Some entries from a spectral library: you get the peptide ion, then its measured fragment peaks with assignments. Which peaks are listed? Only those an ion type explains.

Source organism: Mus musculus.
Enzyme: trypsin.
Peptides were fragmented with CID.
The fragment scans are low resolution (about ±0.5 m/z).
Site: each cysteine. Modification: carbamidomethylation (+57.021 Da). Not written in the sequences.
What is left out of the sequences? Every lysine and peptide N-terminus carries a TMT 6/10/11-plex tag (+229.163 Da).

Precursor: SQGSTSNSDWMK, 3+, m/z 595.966
  347.20:10 y3^2
  376.17:48 y1
  377.07:4 y1 M+1
  446.05:2 b7^2
  489.62:8 b8^2
  505.02:3 y6^2
  507.17:48 y2
  508.12:4 y2 M+1
  547.13:16 b9^2
  548.55:3 y7^2
  572.09:4 b4-17
  589.97:34 precursor-18^3
  631.39:20 b10-18^2
  640.28:100 b10^2
  690.15:3 b5
  693.20:11 y3
  696.79:12 b11-18^2
  705.72:58 b11^2
  808.20:2 y4
  1093.15:11 b9
  1094.19:4 b9 M+1
Assignment confidence: near certain, 99%

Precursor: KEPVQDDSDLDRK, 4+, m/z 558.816
  266.70:18 y2^2
  358.76:34 b2^2
  376.16:7 y1
  380.76:89 y4^2
  481.73:70 y6^2
  539.41:21 y7^2
  578.29:26 b6^2
  635.80:73 b7^2
  661.02:4 y9^2
  736.83:100 b9^2
  758.91:46 y11^2
  850.92:17 b11^2
Assignment confidence: near certain, 99%

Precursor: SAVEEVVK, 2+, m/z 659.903
  317.17:14 b1
  360.16:10 a2
  376.22:71 y1
  388.13:28 b2
  459.09:13 a3
  475.22:49 y2
  487.11:54 b3
  574.19:45 y3
  616.18:48 b4
  650.81:100 precursor-18^2
  685.24:11 y4-18
  703.38:50 y4
  745.10:53 b5
  832.19:63 y5
  844.26:69 b6
  931.24:27 y6
  943.23:57 b7
  1002.45:23 y7
Assignment confidence: near certain, 99%

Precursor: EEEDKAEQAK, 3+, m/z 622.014
  376.24:7 y1
  447.28:6 y2
  488.27:7 b2
  545.33:12 b5^2
  566.81:100 y6^2
  575.23:12 y3
  580.90:12 b6^2
  616.26:38 precursor-18^3
  645.39:24 b7^2
  688.90:11 y8^2
  709.39:13 b8^2
  732.19:40 b4
  733.16:8 b4 M+1
  753.61:15 y9^2
  775.32:7 y5
Assignment confidence: near certain, 99%